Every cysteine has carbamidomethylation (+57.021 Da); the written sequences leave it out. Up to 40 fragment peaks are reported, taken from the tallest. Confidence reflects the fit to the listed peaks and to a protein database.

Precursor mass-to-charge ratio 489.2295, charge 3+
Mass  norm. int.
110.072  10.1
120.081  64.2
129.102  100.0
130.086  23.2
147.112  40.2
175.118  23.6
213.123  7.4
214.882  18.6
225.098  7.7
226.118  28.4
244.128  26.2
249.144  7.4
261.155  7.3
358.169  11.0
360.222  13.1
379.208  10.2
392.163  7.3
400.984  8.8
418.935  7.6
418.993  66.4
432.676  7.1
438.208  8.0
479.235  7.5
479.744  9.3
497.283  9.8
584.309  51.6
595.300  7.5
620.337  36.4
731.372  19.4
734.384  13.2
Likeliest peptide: EM[Oxidation]KDNTFSHNVK [firm, 99%]
Mods: oxidation on M2
Chemical formula: C61H96N18O22S
Monoisotopic mass: 1464.6667 Da
Mass error: -0.0 ppm
Source protein: Probable enoyl-CoA hydratase, mitochondrial (A0A7M7PYG9)
Observed mass: 1464.667 Da
Explained peaks:
110.072,imm. H
120.081,imm. F
129.102,y1-H2O
130.086,y1-NH3
147.112,y1
249.144,y4^2+
358.169,internal-KDN
360.222,y3
432.676,b7-H2O^2+
438.208,internal-SHNV
497.283,y4
584.309,y5
595.300,y10^2+

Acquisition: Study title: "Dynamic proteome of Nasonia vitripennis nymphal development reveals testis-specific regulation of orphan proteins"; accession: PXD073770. The sample derives from Nasonia vitripennis. Enzymatic digestion was performed using trypsin. Acquired on Q Exactive HF.